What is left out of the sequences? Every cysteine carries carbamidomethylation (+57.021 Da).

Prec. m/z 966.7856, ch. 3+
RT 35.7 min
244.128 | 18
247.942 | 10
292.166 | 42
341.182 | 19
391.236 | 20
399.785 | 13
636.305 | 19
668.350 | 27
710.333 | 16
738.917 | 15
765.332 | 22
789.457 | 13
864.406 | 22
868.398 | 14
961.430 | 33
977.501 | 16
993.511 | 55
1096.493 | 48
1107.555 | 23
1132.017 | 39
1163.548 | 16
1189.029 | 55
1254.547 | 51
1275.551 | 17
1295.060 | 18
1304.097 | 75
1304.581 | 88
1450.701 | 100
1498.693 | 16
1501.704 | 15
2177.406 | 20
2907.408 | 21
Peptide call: YKVMNAPERMEEEQGEIVECSIEK
Conf.: strong, 90%
PTMs: only the fixed ones
Share of listed intensity explained: 50%
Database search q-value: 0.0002
Protein match: Electron transfer flavoprotein FAD-binding domain protein (etfA, B0MCR0)
Location: 229-252
Species: Anaerostipes caccae
Precursor neutral mass: 2897.335 Da
Fragment assignments:
- 292.166: b2
- 391.236: b3
- 636.305: b5
- 765.332: y6
- 864.406: y7
- 868.398: b14^2
- 961.430: b16^2
- 977.501: y8
- 1096.493: y18^2
- 1132.017: b19^2
- 1163.548: y10
- 1189.029: y20^2
- 1254.547: y21^2
- 1295.060: y22-H2O^2
- 1304.097: y22^2

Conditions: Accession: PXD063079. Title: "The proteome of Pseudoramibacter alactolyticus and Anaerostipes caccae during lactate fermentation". The study covers Anaerostipes caccae and Pseudoramibacter alactolyticus. Mid-exponential cell pellets lysed by bead beating in deoxycholate/B-PER, TCA precipitation, reduction/alkylation, trypsin digestion, C18 tip cleanup; label-free nanoLC-MS/MS on Q Exactive, C18, positive mode, Top10 DDA. Sample conditions: material: cells; time: mid-exponential phase. The sample was digested using trypsin. Acquisition: HCD on Q Exactive.